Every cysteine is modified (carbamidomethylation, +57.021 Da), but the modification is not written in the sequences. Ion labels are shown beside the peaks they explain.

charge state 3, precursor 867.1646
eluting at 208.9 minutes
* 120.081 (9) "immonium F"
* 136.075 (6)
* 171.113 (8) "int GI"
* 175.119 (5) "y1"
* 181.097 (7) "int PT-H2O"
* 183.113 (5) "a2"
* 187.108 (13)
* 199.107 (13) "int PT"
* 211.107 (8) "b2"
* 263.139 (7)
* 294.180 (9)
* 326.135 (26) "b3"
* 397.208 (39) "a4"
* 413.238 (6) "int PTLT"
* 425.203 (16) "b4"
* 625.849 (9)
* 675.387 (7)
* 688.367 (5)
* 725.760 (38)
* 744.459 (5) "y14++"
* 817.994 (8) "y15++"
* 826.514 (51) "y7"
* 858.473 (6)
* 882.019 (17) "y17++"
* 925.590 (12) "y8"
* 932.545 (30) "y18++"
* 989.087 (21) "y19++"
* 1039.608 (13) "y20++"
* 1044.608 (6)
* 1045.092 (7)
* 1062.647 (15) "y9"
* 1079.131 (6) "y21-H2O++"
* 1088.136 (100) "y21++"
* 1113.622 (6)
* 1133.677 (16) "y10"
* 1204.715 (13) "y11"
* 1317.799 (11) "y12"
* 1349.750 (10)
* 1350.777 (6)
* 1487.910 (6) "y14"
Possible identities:
* [Gln->pyro-Glu]-QVDVPTLTGAFGILAAHVPTLQVLR 0.99
Modified residues: cyclisation to pyroglutamate on the N-terminus
Mass error: +7.2 ppm
Explained intensity: 78%
Bond coverage: 16 of 24
Source protein: ATP synthase F(1) complex subunit delta, mitochondrial (ATP5F1D, P30049)
Protein positions: 57-81
Taxon: Homo sapiens
Observed mass: 2598.472 Da
Order taken from the database: Q1-V2, G9-A10, G12-I13, P19-L24

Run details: Biological source: Homo sapiens. Conditions of this sample: material: prostate tissue, FFPE radical prostatectomy; extract: whole cell protein extract, FASP digest; method: super-SILAC spike-in, SAX fractionation, Q Exactive. Enzymatic digestion was performed using trypsin. Fragment ions were generated by HCD.